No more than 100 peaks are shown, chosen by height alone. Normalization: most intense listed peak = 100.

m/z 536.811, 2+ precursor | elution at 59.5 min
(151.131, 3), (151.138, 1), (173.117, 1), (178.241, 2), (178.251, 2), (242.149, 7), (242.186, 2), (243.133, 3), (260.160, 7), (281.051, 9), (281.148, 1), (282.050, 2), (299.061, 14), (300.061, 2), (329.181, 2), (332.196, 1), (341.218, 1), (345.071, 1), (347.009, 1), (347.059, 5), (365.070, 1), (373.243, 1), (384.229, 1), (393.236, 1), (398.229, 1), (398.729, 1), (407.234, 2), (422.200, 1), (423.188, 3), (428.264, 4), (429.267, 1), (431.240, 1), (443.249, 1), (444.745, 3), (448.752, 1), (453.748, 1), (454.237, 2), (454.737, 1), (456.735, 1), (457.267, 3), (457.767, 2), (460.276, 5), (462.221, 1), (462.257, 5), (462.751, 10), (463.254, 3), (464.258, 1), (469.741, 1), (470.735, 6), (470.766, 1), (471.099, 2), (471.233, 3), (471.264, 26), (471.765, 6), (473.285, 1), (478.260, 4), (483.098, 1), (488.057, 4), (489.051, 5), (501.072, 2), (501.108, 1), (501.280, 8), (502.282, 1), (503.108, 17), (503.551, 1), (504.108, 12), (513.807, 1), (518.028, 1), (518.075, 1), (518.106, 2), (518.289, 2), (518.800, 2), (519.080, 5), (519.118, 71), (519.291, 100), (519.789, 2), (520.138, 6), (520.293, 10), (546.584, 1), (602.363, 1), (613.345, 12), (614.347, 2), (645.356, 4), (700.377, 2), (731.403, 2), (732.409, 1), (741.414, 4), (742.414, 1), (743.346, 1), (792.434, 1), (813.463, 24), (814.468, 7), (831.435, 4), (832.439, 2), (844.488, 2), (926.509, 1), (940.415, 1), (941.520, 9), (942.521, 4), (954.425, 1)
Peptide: KLWGQSIQL
P(correct): 0.99
Chemical formula: C50H81N13O13
Theoretical neutral mass: 1071.6077 Da
Explained intensity: 31%
Species: Homo sapiens
Neutral mass: 1071.607 Da
Labelled peaks:
260.16 y2
373.24 y3
460.28 y4
645.36 y6
831.44 y7
242.19 b2
428.26 b3
613.35 b5
700.38 b6
813.46 b7
407.23 b7^2
941.52 b8
471.26 b8^2
242.15 y2-H2O
243.13 y2-NH3
443.25 y4-NH3
926.51 y8-H2O
398.23 b7-H2O^2
462.26 b8-H2O^2
462.75 b8-NH3^2
329.18 int(QSI)
398.73 b7-H2O^2 iso1
429.27 b3 iso1
463.25 b8-NH3^2 iso1
471.77 b8^2 iso1
614.35 b5 iso1
814.47 b7 iso1
832.44 y7 iso1
942.52 b8 iso1

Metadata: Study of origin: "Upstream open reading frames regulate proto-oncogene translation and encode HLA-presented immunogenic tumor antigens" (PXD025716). Sample organism: Homo sapiens. Experimental condition: material: CD34-enriched hematopoietic progenitor cells from mobilized blood; clinical group: benign (no hematological malignancy); extract: HLA class I peptides (W6/32 immunoaffinity); method: nano-LC-MS/MS, Orbitrap Fusion Lumos, CID, positive. Undigested sample; no protease applied. Fragmentation type: CID.